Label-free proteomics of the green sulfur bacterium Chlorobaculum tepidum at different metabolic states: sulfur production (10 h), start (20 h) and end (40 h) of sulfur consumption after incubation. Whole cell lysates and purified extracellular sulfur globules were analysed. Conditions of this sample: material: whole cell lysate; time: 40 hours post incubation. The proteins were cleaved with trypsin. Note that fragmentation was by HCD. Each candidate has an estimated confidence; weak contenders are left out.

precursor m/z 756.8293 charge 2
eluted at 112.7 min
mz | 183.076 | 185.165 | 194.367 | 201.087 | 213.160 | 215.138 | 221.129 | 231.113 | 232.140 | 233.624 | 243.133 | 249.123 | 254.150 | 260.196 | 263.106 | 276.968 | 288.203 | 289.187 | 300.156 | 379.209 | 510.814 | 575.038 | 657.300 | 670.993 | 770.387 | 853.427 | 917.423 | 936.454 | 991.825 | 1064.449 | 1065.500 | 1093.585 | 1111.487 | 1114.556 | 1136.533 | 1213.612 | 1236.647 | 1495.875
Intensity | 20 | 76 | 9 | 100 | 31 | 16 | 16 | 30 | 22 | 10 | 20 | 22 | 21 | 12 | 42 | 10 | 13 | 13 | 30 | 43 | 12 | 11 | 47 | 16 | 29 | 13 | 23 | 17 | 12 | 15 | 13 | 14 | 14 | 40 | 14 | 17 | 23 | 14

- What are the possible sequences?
  1. FTAEM[Oxidation]M[Oxidation]LYDFGR	almost certain

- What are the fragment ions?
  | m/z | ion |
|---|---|
| 232.14 | y2 |
| 379.21 | y3 |
| 657.30 | y5 |
| 770.39 | y6 |
| 917.42 | y7 |
| 1064.45 | y8 |
| 249.12 | b2 |
| 231.11 | b2-H2O |
| 221.13 | a2 |

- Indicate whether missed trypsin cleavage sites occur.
  No.

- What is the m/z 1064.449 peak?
  m/z 1064.449 is due to y8, that is, the last 8 residues (MMLYDFGR), charge 1+.

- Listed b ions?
  b2.

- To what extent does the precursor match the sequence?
  Taking 756.8285 as the calculated m/z, the error equals +1.0 ppm.